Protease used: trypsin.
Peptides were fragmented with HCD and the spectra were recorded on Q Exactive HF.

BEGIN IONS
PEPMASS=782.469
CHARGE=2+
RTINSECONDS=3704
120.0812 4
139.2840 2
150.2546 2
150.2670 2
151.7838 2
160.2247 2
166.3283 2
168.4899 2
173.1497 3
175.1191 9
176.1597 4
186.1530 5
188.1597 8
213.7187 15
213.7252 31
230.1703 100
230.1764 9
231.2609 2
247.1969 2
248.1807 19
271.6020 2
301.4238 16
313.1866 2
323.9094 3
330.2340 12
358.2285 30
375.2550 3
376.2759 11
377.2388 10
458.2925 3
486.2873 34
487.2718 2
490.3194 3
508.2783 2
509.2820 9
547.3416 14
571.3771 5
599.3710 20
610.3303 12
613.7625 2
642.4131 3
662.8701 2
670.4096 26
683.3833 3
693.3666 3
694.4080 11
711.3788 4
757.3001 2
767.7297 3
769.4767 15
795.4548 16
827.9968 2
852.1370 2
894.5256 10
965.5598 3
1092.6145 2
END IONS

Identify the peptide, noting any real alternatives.
[TMT6plex]-QQLAVTFGNK[TMT6plex]
Reliability: 99%

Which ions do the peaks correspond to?
imm F (120.0812), tag ion (230.1703), int QLA (313.1866), a1 (330.2340), b1 (358.2285), y1 (376.2759), a2 (458.2925), b2 (486.2873), y2 (490.3194), y3 (547.3416), a3 (571.3771), b3 (599.3710), a4 (642.4131), b4 (670.4096), y4 (694.4080), b5 (769.4767), y5 (795.4548), y6 (894.5256), y7 (965.5598)

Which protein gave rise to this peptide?
BTB/POZ domain-containing protein 1 (Btbd1, P58544), residues 261 to 270.

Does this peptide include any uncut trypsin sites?
No, none.

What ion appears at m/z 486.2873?
m/z 486.2873 is due to b2, that is, the first 2 residues (QQ), charge 1+.